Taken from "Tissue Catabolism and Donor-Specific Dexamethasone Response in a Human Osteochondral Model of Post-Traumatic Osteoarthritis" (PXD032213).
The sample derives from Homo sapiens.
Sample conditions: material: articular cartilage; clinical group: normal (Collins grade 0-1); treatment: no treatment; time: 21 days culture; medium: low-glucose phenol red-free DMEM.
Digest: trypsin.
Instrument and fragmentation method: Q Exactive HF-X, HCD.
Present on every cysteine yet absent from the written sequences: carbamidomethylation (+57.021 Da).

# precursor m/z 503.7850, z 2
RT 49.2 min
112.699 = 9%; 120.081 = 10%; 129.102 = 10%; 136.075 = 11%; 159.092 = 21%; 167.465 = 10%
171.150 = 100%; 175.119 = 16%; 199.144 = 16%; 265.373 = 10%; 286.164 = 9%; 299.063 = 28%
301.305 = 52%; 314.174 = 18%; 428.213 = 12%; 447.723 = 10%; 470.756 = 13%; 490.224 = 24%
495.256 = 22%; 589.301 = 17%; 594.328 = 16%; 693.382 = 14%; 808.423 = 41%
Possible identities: {"VVDVVNFSK": 0.99}
PTMs: none | Formula: C46H75N11O14 | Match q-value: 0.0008 | Species: Homo sapiens | Observed mass: 1005.555 Da
Peaks accounted for: 171.150 [a2]; 808.423 [y7]; 495.256 [y4]; 314.174 [b3]; 594.328 [y5]; 199.144 [b2]; 693.382 [y6]; 428.213 [internal DVVN]; 129.102 [y1-H2O]; 120.081 [Imm-F]